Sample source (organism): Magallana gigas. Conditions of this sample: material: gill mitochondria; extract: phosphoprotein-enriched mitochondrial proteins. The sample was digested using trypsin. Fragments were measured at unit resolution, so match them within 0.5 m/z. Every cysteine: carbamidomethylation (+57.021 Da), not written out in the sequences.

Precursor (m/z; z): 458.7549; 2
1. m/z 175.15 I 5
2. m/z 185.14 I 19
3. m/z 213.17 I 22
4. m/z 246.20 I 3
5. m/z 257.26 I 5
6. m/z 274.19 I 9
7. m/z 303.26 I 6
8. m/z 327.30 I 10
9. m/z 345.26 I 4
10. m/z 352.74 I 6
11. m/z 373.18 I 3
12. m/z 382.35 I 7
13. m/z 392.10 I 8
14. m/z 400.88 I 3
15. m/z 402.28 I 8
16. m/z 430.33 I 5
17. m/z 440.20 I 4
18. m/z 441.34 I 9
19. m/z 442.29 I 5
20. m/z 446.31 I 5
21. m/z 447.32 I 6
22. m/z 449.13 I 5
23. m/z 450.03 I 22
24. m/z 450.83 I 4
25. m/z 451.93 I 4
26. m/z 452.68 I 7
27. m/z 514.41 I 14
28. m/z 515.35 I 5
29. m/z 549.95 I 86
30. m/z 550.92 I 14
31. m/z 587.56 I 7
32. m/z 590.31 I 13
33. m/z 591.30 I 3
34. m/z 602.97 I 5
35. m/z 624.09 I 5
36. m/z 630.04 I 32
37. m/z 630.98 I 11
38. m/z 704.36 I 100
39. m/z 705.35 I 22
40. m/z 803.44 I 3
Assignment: IVNMGVQR [confident]
Mods: none; Formula: C38H69N13O11S; Precursor mass error: -0.8 ppm; Matched intensity: 50%; Bond coverage: 6 of 7; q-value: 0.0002; Residues whose order the peaks leave open: M4-G5
Fragment assignments:
| m/z | ion |
|---|---|
| 175.15 | y1 |
| 185.14 | a2 |
| 213.17 | b2 |
| 303.26 | y2 |
| 327.30 | b3 |
| 352.74 | y6²⁺ |
| 402.28 | y3 |
| 430.33 | a4 |
| 440.20 | b4-H2O |
| 441.34 | b4-NH3 or y4-H2O |
| 450.03 | p-H2O²⁺ |
| 590.31 | y5 |
| 591.30 | y5 isotope |
| 704.36 | y6 |
| 705.35 | y6 isotope |
| 803.44 | y7 |